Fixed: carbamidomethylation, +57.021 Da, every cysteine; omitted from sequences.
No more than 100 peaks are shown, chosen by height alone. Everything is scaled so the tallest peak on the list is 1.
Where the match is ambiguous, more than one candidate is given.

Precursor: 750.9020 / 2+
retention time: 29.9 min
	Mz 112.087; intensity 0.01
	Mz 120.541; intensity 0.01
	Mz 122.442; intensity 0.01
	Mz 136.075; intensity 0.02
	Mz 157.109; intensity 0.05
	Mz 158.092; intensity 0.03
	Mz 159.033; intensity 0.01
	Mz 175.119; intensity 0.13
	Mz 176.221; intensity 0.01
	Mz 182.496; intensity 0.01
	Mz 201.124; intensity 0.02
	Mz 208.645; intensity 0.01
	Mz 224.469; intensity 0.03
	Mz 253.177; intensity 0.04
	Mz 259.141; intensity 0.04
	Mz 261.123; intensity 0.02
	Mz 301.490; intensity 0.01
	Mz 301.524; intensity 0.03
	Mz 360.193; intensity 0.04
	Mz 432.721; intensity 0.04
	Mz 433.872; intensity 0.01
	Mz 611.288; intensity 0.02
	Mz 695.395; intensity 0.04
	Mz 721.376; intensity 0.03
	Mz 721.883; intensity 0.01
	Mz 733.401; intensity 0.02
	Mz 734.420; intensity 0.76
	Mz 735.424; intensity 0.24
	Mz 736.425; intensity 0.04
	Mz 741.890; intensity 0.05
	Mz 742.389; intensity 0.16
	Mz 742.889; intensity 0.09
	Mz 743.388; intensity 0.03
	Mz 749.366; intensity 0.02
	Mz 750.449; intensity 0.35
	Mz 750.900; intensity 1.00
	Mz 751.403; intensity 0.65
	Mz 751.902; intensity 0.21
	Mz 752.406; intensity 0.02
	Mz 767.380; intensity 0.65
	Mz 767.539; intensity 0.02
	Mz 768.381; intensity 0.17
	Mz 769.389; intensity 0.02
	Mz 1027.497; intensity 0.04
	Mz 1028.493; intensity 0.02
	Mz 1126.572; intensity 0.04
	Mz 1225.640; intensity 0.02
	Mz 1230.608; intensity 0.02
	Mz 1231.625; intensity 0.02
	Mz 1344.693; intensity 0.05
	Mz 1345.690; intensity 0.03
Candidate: RPNANVDPYVVTR
Conf.: secure
PTMs: none | Chemical formula: C65H105N21O20 | Calculated monoisotopic mass: 1499.7845 Da | Intensity explained: 86% | Backbone bonds with an ion: 7 of 12 | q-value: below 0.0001 | Stretches of unproven order: P2-D7
Assignments: y1 175.119; y6 734.420; y12 1344.693; b7 767.380; b8^2+ 432.721; b9 1027.497; b10 1126.572; b11 1225.640; y1-18 157.109; y1-17 158.092; y2-17 259.141; y11-17 1230.608; p-18^2+ 741.890; p-17^2+ 742.389; p^2+ 750.900; internal VT 201.124; internal PY 261.123; internal PYV 360.193; immonium R-17 112.087; immonium Y 136.075; y6 13C 735.424; y6 13C2 736.425; p-17^2+ 13C 742.889; p-17^2+ 13C2 743.388; p^2+ 13C 751.403; p^2+ 13C2 751.902; p^2+ 13C3 752.406; b7 13C 768.381; b7 13C2 769.389; b9 13C 1028.493; y12 13C 1345.690

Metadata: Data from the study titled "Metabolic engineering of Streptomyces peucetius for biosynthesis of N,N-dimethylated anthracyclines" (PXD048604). Organism(s): Streptomyces peucetius subsp. caesius. Digested with trypsin. The measurements used Q Exactive HF as the mass spectrometer and HCD for fragmentation.